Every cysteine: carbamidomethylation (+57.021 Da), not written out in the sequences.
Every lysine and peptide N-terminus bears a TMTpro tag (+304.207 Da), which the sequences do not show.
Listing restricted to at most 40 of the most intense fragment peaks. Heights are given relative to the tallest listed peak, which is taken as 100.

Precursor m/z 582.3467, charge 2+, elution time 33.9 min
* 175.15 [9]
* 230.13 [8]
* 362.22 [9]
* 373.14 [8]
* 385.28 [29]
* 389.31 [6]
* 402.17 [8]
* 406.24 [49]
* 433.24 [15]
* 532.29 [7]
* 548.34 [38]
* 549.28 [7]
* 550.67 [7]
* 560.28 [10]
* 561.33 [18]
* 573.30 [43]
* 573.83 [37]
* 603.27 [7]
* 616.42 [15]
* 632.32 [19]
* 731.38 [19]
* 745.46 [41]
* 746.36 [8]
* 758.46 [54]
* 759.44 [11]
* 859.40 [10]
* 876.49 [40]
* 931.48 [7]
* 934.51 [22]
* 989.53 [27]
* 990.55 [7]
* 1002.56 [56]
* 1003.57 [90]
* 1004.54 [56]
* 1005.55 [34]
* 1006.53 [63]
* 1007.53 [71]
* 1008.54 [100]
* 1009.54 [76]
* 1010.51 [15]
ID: QVVNMIR (secure, 98%)
Chemical formula: C44[13C]7H91N13[15N]2O13S
Calculated monoisotopic mass: 1162.6817 Da
Precursor mass error: -2.5 ppm
Share of listed intensity explained: 22%
Bonds covered: 5 of 6
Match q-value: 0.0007
Assigned peaks:
* 175.15 [9] [y1]
* 230.13 [8] [?]
* 362.22 [9] [?]
* 373.14 [8] [?]
* 385.28 [29] [?]
* 389.31 [6] [?]
* 402.17 [8] [y3-NH3]
* 406.24 [49] [?]
* 433.24 [15] [b1]
* 532.29 [7] [b2]
* 548.34 [38] [?]
* 549.28 [7] [?]
* 550.67 [7] [?]
* 560.28 [10] [?]
* 561.33 [18] [?]
* 573.30 [43] [p-H2O++]
* 573.83 [37] [?]
* 603.27 [7] [a3]
* 616.42 [15] [?]
* 632.32 [19] [y5]
* 731.38 [19] [y6]
* 745.46 [41] [b4]
* 746.36 [8] [b4 13C]
* 758.46 [54] [?]
* 759.44 [11] [?]
* 859.40 [10] [b5-NH3]
* 876.49 [40] [b5]
* 931.48 [7] [?]
* 934.51 [22] [?]
* 989.53 [27] [b6]
* 990.55 [7] [b6 13C]
* 1002.56 [56] [?]
* 1003.57 [90] [?]
* 1004.54 [56] [?]
* 1005.55 [34] [?]
* 1006.53 [63] [?]
* 1007.53 [71] [?]
* 1008.54 [100] [?]
* 1009.54 [76] [?]
* 1010.51 [15] [?]

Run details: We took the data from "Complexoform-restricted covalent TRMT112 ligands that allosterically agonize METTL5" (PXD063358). The sample derives from Homo sapiens. Sample conditions: strain: Ramos; material: cells; extract: streptavidin enrichment of probe-labelled proteins (protein-directed ABPP); method: TMT multiplex, MS3, Orbitrap; multiplexed conditions: DMSO or competitors FWG-1A, FWG-1B, FWG-2A, FWG-2B (50 µM, 3 h) followed by alkyne probes FWG-3A, FWG-3B, FWG-4A, FWG-4B (10 µM, 1 h); fraction: 08. Enzyme: trypsin. The peptide ions were fragmented by CID. Fragments were measured at unit resolution, so match them within 0.5 m/z.